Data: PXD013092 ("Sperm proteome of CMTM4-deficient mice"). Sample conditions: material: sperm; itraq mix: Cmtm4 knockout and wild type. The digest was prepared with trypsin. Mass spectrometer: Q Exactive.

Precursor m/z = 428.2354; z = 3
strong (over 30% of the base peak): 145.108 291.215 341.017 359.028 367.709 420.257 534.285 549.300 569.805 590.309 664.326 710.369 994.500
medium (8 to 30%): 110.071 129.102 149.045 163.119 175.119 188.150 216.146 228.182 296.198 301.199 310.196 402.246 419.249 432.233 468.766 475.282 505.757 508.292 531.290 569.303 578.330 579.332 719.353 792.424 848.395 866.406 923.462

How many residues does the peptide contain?
7 residues long.

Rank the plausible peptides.
1. [iTRAQ4plex]-AMK[iTRAQ4plex]DEEK[iTRAQ4plex] (fairly confident)

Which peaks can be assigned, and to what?
145.11 -> cleaved tag | 188.15 -> a1 | 216.15 -> b1 | 291.22 -> y1 | 310.20 -> b3^2+ | 367.71 -> b4^2+ | 402.25 -> y2-H2O | 420.26 -> y2 | 432.23 -> b5^2+ | 468.77 -> y5^2+ | 531.29 -> y3-H2O | 534.29 -> y6^2+ | 549.30 -> y3 | 664.33 -> y4

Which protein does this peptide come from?
Tropomyosin beta chain (Tpm2, P58774), residues 134 to 140; number of other genes with the same peptide: 1.

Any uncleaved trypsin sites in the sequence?
The number of missed sites is 1: after K3.

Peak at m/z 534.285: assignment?
m/z 534.285, ion y6^2+, the last 6 residues (MKDEEK), charge 2+.